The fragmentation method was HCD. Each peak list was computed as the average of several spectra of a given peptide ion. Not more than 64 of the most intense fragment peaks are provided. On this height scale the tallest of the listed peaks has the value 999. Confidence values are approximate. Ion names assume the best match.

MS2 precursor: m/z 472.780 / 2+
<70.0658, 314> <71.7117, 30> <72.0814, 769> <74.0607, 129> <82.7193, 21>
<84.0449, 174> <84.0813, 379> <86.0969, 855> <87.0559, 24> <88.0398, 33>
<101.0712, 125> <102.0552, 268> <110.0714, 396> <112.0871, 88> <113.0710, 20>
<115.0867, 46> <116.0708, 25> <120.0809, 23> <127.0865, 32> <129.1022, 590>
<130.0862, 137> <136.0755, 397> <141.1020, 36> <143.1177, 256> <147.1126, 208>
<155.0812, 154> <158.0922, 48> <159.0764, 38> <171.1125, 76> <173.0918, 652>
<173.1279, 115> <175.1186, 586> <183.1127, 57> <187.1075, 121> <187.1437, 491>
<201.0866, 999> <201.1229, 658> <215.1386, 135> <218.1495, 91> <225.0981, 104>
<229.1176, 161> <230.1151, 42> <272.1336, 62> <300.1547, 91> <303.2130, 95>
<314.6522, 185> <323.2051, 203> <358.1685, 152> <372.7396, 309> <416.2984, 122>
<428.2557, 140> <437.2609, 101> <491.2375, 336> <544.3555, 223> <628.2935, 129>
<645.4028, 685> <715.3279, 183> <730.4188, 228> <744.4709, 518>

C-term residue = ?
Arginine (R).

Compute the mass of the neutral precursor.
943.545 Da [(m/z − 1.00728) × 2].

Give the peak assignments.
- 175.12: y1+
- 303.21: y2+
- 416.30: y3+
- 544.36: y4+
- 645.40: y5+
- 323.21: y5++
- 744.47: y6+
- 372.74: y6++
- 437.26: y7++
- 201.09: b2+
- 300.15: b3+
- 158.09: y1-NH3+
- 428.26: y7-H2O++
- 173.09: a2+
- 173.13: internal-VT-CO
- 183.11: internal-VT-H2O
- 201.12: internal-VT
- 229.12: internal-EV
- 230.12: internal-TQ
- 72.08: imm V
- 74.06: imm T
- 84.04: imm E-H2O
- 84.08: imm K-NH3
- 86.10: imm L/I
- 101.07: imm Q
- 102.06: imm E
- 112.09: imm R-NH3

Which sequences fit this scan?
AEVTQLKR (firm)

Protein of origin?
Sulfate transport system permease protein CysW (cysW, P0AEB0), residues 2 to 9.